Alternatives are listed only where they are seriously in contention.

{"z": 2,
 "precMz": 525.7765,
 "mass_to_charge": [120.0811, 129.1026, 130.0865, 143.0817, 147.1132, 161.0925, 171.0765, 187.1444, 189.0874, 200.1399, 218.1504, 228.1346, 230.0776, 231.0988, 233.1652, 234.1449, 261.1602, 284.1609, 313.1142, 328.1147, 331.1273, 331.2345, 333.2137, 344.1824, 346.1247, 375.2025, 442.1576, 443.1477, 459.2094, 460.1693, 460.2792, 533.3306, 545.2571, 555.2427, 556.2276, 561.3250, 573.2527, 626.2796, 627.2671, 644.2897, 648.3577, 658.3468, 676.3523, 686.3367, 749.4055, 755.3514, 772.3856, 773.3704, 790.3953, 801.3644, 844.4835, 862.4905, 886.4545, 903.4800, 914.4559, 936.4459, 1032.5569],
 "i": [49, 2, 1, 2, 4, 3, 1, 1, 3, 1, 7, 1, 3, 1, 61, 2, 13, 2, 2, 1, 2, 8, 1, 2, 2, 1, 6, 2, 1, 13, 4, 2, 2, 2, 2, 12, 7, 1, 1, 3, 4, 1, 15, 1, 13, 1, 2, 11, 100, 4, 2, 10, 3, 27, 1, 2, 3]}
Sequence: FLNDTEIAK
Confidence: secure, 99%
Other contenders: nothing close
Modified residues: none
Chemical formula: C47H75N11O16
Monoisotopic mass: 1049.5393 Da
Cleavages seen: 8 of 8
Peak identities: 790.40 [y(7)], 233.17 [a(2)], 120.08 [F immonium], 903.48 [y(8)], 676.35 [y(6)], 460.17 [int NDTE], 261.16 [b(2)], 561.33 [y(5)], 773.37 [y(7)-NH3], 331.23 [y(3)], 218.15 [y(2)], 147.11 [y(1)], 460.28 [y(4)], 886.45 [y(8)-NH3], 230.08 [int ND], 772.39 [y(7)-H2O], 313.11 [int NDT-H2O], 346.12 [int DTE], 129.10 [y(1)-H2O], 331.13 [int NDT], 344.18 [int TEI], 231.10 [int TE], 130.09 [y(1)-NH3], 459.21 [int DTEI], 200.14 [y(2)-H2O], 658.35 [y(6)-H2O], 228.13 [int LN], 328.11 [int DTE-H2O], 375.20 [b(3)]

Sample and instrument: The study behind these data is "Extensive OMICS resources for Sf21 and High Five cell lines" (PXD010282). Organisms in this study: Spodoptera frugiperda and Trichoplusia ni. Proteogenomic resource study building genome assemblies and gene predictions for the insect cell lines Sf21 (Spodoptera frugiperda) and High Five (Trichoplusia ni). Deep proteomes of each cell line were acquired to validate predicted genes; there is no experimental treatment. Sample conditions: strain: High Five; material: cells; extract: tryptic peptides, high pH reversed-phase prefractionated; method: MaxQuant Andromeda peak list, HCD FTMS. Proteins were proteolysed with trypsin. Note that fragments of known charge are reported as if singly charged.